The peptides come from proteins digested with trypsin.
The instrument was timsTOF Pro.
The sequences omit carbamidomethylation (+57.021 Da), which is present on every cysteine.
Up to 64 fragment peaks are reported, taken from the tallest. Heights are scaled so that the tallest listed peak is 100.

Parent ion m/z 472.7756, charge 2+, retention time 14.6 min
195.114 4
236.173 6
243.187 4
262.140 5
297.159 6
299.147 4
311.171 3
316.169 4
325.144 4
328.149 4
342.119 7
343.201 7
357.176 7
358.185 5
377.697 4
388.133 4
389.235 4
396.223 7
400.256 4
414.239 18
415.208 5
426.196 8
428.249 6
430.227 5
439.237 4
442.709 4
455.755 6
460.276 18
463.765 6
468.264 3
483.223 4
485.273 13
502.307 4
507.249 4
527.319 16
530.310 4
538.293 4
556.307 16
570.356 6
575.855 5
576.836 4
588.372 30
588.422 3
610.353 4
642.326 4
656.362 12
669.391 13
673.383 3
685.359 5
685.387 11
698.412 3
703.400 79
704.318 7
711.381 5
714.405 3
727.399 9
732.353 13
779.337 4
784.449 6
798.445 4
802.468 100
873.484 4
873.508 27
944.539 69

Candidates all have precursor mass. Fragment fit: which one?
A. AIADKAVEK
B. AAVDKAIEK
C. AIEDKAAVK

Selected: B, AAVDKAIEK. Matched b and y ions: 3 for A, 11 for B and 2 for C.

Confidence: very strong
Interpreted peaks:
- 389.235: y3
- 460.276: y4
- 588.372: y5
- 703.400: y6
- 802.468: y7
- 873.508: y8
- 357.176: b4
- 485.273: b5
- 556.307: b6
- 669.391: b7
- 798.445: b8
- 570.356: y5-H2O
- 685.387: y6-H2O
- 343.201: y6-H2O^2
- 784.449: y7-H2O
- 428.249: y8-H2O^2
- 538.293: b6-H2O
- 463.765: precursor-H2O^2
- 944.539: precursor